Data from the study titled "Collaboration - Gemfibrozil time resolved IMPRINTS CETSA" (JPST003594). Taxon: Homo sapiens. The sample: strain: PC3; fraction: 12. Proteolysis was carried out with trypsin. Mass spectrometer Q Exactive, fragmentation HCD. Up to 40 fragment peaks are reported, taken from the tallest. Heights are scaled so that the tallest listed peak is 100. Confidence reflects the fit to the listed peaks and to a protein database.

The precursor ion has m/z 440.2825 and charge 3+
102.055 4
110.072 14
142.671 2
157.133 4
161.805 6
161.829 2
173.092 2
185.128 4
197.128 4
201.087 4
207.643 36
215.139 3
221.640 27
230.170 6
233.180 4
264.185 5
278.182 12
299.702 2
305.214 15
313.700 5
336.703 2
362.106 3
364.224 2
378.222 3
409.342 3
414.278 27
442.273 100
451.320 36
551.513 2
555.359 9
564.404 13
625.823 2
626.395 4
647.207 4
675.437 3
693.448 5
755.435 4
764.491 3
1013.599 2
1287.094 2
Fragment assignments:
442.27 → b4
451.32 → y1
221.64 → b4(2+)
414.28 → a4
305.21 → cleaved tag
564.40 → y2
278.18 → b5(2+)
555.36 → b5
313.70 → b6(2+)
693.45 → y3
185.13 → int LA
157.13 → int LA-28
197.13 → b2-18
201.09 → int AE
626.40 → b6
102.06 → Imm-E
755.44 → b7
378.22 → b7(2+)
764.49 → y4
675.44 → y3-18
215.14 → b2
173.09 → int TA
Best match: LTARLAELK[TMTpro]
Confidence: more likely than not, 70%